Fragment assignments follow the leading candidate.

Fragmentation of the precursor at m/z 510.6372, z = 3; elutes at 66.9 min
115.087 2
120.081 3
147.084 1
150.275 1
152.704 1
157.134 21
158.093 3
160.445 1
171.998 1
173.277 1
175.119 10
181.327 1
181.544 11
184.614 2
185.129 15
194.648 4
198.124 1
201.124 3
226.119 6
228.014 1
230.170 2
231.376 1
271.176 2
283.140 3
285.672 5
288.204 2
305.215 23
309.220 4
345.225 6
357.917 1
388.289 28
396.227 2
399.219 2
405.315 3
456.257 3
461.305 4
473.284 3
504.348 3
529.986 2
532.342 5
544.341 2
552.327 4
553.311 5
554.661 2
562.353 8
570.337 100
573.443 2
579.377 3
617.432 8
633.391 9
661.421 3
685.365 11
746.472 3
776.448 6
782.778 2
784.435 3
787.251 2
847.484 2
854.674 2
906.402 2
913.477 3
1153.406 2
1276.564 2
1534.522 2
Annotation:
175.119  y(1)
288.204  y(2)
345.225  y(3)
473.284  y(4)
570.337  y(5)
285.672  y(5)++
685.365  y(6)
784.435  y(7)
913.477  y(8)
185.129  b(2)
617.432  b(3)
309.220  b(3)++
746.472  b(4)
158.093  y(1)-NH3
271.176  y(2)-NH3
456.257  y(4)-NH3
553.311  y(5)-NH3
157.134  a(2)
198.124  int(PQ-CO)
226.119  int(PQ)
283.140  int(PQG)
396.227  int(PQGL)
504.348  int(AK[TMTpro])
544.341  int(K[TMTpro]E-H2O)
562.353  int(K[TMTpro]E)
633.391  int(AK[TMTpro]E)
661.421  int(K[TMTpro]EV)
776.448  int(K[TMTpro]EVD)
305.215  cleaved tag
Putative peptide: LAK[TMTpro]EVDPQGLR
Conf.: 0.99
Other candidates: none
Modifications: a TMTpro tag on K3 | Formula: C61[13C]7H117N17[15N]2O20 | Explained intensity: 72% | Backbone bonds with an ion: 9 of 10 | Precursor neutral mass: 1528.890 Da | Residues the ladder does not order: L1-A2

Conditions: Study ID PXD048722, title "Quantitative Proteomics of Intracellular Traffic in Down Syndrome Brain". organism=Mus musculus. The sample: strain: Ts65Dn x B6C3F1 offspring; material: cerebral cortex synaptic fraction; extract: Triton-insoluble synaptic fraction. For digestion, trypsin was used. Measurements were performed with Orbitrap Fusion as the instrument.